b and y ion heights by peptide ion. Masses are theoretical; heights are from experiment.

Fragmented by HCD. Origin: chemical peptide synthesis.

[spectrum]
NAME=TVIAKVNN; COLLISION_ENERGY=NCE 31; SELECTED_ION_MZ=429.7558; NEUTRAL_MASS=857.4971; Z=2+
201.123: 1.00 = b2+
329.698: 0.04 = y6++
346.172: 0.18 = y3+
385.245: 0.03 = b4+
474.267: 0.62 = y4+
545.304: 0.72 = y5+
658.388: 0.89 = y6+

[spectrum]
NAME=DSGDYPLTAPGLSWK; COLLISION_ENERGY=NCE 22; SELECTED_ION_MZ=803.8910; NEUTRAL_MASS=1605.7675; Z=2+
260.088: 0.04 = b3+
333.192: 0.04 = y2+
375.115: 0.24 = b4+
420.224: 0.07 = y3+
535.306: 0.16 = y10++
538.178: 0.31 = b5+
616.837: 0.12 = y11++
687.382: 0.33 = y6+
758.420: 0.14 = y7+
849.362: 0.06 = b8+
859.467: 0.14 = y8+
920.400: 0.12 = b9+
972.551: 0.06 = y9+
1069.604: 1.00 = y10+
1232.667: 0.06 = y11+

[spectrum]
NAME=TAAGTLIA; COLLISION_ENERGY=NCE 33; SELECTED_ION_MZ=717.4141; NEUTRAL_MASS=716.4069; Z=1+
173.092: 0.71 = b2+
203.139: 0.38 = y2+
244.129: 0.42 = b3+
301.151: 0.67 = b4+
402.198: 0.96 = b5+
515.282: 1.00 = b6+
628.366: 0.25 = b7+

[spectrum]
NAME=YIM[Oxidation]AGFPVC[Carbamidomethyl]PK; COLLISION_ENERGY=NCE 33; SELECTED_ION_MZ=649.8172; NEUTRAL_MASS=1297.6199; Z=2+
147.113: 0.50 = y1+
244.166: 0.94 = y2+
277.155: 1.00 = b2+
424.190: 0.75 = b3+
699.317: 0.10 = b6+
804.407: 0.54 = y7+
875.444: 0.12 = y8+
1022.480: 0.11 = y9+

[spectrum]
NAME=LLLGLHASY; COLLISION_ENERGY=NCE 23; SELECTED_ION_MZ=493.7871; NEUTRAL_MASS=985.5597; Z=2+
182.081: 0.12 = y1+
227.175: 0.51 = b2+
269.113: 0.02 = y2+
340.259: 0.06 = b3+
380.703: 0.10 = y7++
397.281: 0.02 = b4+
403.250: 0.01 = b8++
437.245: 0.05 = y8++
477.209: 0.04 = y4+
590.293: 0.02 = y5+
647.315: 0.25 = y6+
718.461: 0.02 = b7+
760.399: 1.00 = y7+
805.493: 0.06 = b8+
873.483: 0.17 = y8+

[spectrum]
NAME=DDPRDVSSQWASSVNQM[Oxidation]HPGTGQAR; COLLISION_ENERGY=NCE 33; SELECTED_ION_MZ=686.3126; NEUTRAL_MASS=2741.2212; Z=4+
175.119: 0.03 = y1+
231.061: 0.01 = b2+
431.236: 0.01 = y4+
589.305: 0.01 = y6+
606.781: 0.04 = y11++
656.315: 0.02 = y12++
682.313: 0.01 = y19+++
686.358: 1.00 = y7+
698.310: 0.02 = b6+
699.831: 0.03 = y13++
743.347: 0.10 = y14++
778.865: 0.05 = y15++
785.342: 0.02 = b7+
823.417: 0.06 = y8+
871.905: 0.03 = y16++
970.452: 0.02 = y9+
1000.433: 0.07 = b9+

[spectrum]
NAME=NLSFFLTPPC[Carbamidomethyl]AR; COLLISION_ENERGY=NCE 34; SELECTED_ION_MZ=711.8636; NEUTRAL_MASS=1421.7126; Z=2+
175.119: 0.28 = y1+
228.134: 0.37 = b2+
246.156: 0.02 = y2+
315.166: 0.10 = b3+
351.174: 0.01 = y6++
406.187: 0.01 = y3+
462.235: 0.02 = b4+
503.239: 0.07 = y4+
600.292: 1.00 = y5+
609.303: 0.02 = b5+
701.340: 0.55 = y6+
722.387: 0.01 = b6+
814.424: 0.45 = y7+
823.435: 0.01 = b7+
961.492: 0.53 = y8+
1017.540: 0.01 = b9+
1108.561: 0.30 = y9+
1177.571: 0.03 = b10+
1195.593: 0.40 = y10+

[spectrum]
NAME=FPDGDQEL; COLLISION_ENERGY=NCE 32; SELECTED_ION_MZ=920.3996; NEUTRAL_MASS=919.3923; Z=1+
132.102: 0.13 = y1+
245.128: 0.34 = b2+
360.155: 0.50 = b3+
389.203: 0.10 = y3+
417.177: 0.26 = b4+
532.204: 1.00 = b5+
660.262: 0.50 = b6+
773.331: 1.00 = y7+
789.305: 0.42 = b7+

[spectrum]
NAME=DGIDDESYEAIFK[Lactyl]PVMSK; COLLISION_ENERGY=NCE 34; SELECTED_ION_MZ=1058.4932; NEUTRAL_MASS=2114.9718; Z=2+
147.113: 0.09 = y1+
173.056: 0.04 = b2+
234.145: 0.16 = y2+
286.140: 0.09 = b3+
365.185: 0.29 = y3+
401.167: 0.11 = b4+
464.254: 0.05 = y4+
516.194: 0.04 = b5+
561.307: 1.00 = y5+
761.423: 0.19 = y6+
908.491: 0.13 = y7+
1021.575: 0.07 = y8+
1092.612: 0.06 = y9+
1095.411: 0.03 = b10+
1221.655: 0.08 = y10+
1471.750: 0.03 = y12+

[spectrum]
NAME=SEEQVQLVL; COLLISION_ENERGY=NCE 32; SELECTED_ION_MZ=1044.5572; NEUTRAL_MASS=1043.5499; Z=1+
217.082: 0.44 = b2+
231.170: 0.06 = y2+
346.124: 0.51 = b3+
472.313: 0.07 = y4+
474.183: 1.00 = b4+
573.251: 0.81 = b5+
701.310: 0.30 = b6+
814.394: 0.47 = b7+
913.463: 0.06 = b8+

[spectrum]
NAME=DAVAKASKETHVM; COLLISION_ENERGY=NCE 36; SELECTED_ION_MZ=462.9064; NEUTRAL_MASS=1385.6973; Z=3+
150.058: 0.41 = y1+
187.071: 1.00 = b2+
249.127: 0.35 = y2+
286.140: 0.25 = b3+
357.177: 0.05 = b4+
372.689: 0.02 = y6++
386.186: 0.12 = y3+
416.205: 0.03 = y7++
450.743: 0.02 = b9++
451.724: 0.07 = y8++
487.233: 0.09 = y4+
515.771: 0.24 = y9++
551.290: 0.51 = y10++
556.309: 0.08 = b6+
569.796: 0.18 = b11++
600.824: 0.29 = y11++
616.276: 0.06 = y5+
619.330: 0.02 = b12++
636.342: 0.04 = y12++
744.371: 0.03 = y6+
831.403: 0.10 = y7+
902.440: 0.14 = y8+

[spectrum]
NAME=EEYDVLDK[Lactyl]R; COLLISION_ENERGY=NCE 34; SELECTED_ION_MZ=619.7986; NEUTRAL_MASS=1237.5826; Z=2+
175.119: 0.21 = y1+
259.092: 0.24 = b2+
302.177: 0.02 = y4++
375.235: 1.00 = y2+
490.262: 0.41 = y3+
537.183: 0.03 = b4+
603.346: 0.77 = y4+
702.414: 0.50 = y5+
817.441: 0.56 = y6+
864.362: 0.01 = b7+
980.505: 0.51 = y7+
1109.547: 0.02 = y8+